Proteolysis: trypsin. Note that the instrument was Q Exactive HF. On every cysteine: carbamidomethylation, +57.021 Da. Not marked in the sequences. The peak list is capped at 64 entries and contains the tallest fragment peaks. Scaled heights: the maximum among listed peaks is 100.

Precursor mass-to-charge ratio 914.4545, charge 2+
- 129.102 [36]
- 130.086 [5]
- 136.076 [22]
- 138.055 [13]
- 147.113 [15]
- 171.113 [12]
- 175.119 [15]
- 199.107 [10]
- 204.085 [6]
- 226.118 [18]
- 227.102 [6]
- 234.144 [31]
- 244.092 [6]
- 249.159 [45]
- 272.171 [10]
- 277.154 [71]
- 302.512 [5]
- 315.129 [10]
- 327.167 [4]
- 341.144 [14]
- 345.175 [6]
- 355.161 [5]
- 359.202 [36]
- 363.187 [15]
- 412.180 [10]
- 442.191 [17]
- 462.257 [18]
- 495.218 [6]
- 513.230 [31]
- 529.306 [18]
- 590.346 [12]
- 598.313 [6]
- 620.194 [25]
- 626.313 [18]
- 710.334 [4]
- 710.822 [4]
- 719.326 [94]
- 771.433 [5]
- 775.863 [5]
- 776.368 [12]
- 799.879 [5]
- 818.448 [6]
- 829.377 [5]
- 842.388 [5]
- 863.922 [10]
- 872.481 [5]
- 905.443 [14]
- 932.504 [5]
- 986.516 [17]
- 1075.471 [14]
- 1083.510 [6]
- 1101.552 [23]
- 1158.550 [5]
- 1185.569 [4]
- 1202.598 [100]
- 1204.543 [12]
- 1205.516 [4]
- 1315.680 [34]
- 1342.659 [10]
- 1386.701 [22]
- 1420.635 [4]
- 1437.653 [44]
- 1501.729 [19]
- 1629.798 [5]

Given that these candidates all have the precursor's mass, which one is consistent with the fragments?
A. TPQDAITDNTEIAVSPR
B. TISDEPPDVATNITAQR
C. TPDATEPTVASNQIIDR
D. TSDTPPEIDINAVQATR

TPQDAITDNTEIAVSPR, listed as A. Series b and y, matched ions: 20 for A, 2 for B, 4 for C and 3 for D.

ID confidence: very strong, 99%
Fragment matches:
- 1202.598: y11+
- 359.202: y3+
- 1315.680: y12+
- 513.230: b5+
- 1101.552: y10+
- 1386.701: y13+
- 1501.729: y14+
- 529.306: y5+
- 626.313: b6+
- 226.118: internal-PQ
- 986.516: y9+
- 442.191: b4+
- 175.119: y1+
- 905.443: prec-H2O++
- 341.144: internal-PQD
- 171.113: a2+
- 272.171: y2+
- 315.129: internal-QDA
- 863.922: y16++
- 199.107: b2+
- 412.180: internal-PQDA
- 244.092: internal-QD
- 495.218: b5-H2O+
- 598.313: a6+
- 842.388: b8+
- 872.481: y8+
- 771.433: y7+
- 1629.798: y15+
- 327.167: b3+
- 1185.569: y11-NH3+
- 710.334: b7-NH3+